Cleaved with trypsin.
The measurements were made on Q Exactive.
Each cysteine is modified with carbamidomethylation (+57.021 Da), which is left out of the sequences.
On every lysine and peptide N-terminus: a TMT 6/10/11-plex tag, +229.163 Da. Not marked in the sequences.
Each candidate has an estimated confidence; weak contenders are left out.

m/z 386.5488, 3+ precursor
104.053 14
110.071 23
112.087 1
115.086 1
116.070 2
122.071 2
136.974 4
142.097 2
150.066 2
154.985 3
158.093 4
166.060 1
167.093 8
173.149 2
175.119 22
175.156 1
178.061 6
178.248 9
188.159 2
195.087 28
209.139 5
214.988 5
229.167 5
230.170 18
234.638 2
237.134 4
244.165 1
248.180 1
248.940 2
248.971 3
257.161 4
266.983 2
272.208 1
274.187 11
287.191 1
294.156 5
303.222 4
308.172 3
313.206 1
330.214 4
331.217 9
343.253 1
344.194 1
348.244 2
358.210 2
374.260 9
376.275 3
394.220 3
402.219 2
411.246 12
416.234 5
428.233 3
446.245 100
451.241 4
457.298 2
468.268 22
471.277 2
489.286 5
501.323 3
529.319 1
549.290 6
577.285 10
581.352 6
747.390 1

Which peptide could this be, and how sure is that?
{"TDMLGHVR": "99%"}

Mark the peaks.
- 175.119: y1+
- 274.187: y2+
- 411.246: y3+
- 468.268: y4+
- 234.638: y4++
- 581.352: y5+
- 331.217: b1+
- 446.245: b2+
- 577.285: b3+
- 747.390: b5+
- 158.093: y1-NH3+
- 257.161: y2-NH3+
- 394.220: y3-NH3+
- 451.241: y4-NH3+
- 428.233: b2-H2O+
- 303.222: a1+
- 549.290: a3+
- 167.093: GH-CO internal
- 195.087: GH internal
- 209.139: HV-CO internal
- 237.134: HV internal
- 294.156: GHV internal
- 308.172: LGH internal
- 104.053: immonium M
- 110.071: immonium H
- 112.087: immonium R-NH3
- 230.170: cleaved tag